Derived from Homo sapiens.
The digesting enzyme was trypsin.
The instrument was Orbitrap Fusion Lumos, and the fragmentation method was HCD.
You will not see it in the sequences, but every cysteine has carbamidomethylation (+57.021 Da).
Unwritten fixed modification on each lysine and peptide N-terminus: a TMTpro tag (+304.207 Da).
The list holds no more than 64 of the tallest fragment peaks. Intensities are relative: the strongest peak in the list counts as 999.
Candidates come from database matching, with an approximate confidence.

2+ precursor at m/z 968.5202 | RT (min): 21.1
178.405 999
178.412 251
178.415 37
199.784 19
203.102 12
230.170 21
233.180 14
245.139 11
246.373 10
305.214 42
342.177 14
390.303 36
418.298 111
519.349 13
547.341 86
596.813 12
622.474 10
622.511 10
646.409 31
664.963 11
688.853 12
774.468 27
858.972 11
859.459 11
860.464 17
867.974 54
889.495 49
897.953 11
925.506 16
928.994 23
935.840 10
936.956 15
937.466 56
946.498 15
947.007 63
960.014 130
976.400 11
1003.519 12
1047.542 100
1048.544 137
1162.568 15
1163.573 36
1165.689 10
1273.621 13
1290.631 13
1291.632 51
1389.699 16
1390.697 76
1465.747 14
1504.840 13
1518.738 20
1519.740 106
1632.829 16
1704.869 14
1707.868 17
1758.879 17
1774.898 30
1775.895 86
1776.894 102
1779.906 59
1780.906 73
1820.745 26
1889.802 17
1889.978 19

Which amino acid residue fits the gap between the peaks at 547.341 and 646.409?
The two peaks differ by 99.068; this matches valine (V), residue mass 99.068.

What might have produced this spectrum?
1) IEVQDTSGGTTALRPS | 0.99

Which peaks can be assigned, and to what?
y2 at 203.102, y9 at 859.459, y10 at 946.498, y11 at 1047.542, y12 at 1162.568, y13 at 1290.631, y14 at 1389.699, y15 at 1518.738, b1 at 418.298, b2 at 547.341, b3 at 646.409, b4 at 774.468, b5 at 889.495, y3-NH3 at 342.177, a1 at 390.303, a2 at 519.349, precursor-NH3^2 at 960.014, intact tag at 305.214

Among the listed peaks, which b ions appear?
b1, b2, b3, b4 and b5.

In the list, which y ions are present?
y2, y9, y10, y11, y12, y13, y14 and y15.

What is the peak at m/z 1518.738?
m/z: 1518.738 | Ion: y15 | Description: the last 15 residues (EVQDTSGGTTALRPS), charge 1+